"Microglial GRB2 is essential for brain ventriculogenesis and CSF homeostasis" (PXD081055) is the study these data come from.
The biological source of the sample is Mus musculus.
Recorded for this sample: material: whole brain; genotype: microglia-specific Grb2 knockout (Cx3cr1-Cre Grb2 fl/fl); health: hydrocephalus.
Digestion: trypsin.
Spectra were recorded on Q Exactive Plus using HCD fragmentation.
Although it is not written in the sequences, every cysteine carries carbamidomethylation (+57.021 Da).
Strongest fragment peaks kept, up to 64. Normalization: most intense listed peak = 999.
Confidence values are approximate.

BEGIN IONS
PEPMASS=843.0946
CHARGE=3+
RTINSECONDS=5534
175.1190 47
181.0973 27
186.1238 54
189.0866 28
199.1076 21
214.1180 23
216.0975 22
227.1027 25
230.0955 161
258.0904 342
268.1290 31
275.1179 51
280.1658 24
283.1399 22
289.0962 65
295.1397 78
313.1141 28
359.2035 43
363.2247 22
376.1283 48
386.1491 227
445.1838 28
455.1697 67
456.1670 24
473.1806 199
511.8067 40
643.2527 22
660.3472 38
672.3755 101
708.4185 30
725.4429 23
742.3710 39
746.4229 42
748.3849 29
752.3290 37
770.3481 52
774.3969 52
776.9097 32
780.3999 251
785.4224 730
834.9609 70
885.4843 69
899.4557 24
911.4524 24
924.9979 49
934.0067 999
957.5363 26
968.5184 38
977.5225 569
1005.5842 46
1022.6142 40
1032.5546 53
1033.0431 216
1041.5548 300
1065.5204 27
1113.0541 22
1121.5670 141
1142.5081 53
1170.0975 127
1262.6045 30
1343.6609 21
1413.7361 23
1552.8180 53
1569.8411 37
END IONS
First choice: TSPCQSPTVPEYSAPSLPIRPSR
Estimated probability: 99%
Competing matches: none close
Molecular formula: C109H175N31O36S | Error: +3.3 ppm | Taxon: Mus musculus | Measured neutral mass: 2526.262 Da
Fragment assignments: {"175.12": "y1", "181.10": "internal PT-H2O", "189.09": "b2", "199.11": "internal PT", "216.10": "internal QS", "227.10": "internal PE", "230.10": "internal PC-CO", "258.09": "internal PC", "268.13": "b3-H2O", "289.10": "internal CQ", "359.20": "y3", "363.22": "y6++", "376.13": "internal CQS", "386.15": "internal PCQ", "473.18": "internal SPCQ", "511.81": "y9++", "643.25": "b6-H2O", "672.38": "y12++", "708.42": "y6-NH3", "725.44": "y6", "776.91": "y14-NH3++", "780.40": "y21+++", "785.42": "y14++", "834.96": "y15++", "885.48": "y16++", "925.00": "y17-H2O++", "934.01": "y17++", "968.52": "y18-H2O++", "977.52": "y18++", "1005.58": "y9-NH3", "1022.61": "y9", "1032.55": "y19-H2O++", "1033.04": "y19-NH3++", "1041.55": "y19++", "1113.05": "y20-NH3++", "1121.57": "y20++", "1170.10": "y21++", "1552.82": "y14-NH3", "1569.84": "y14"}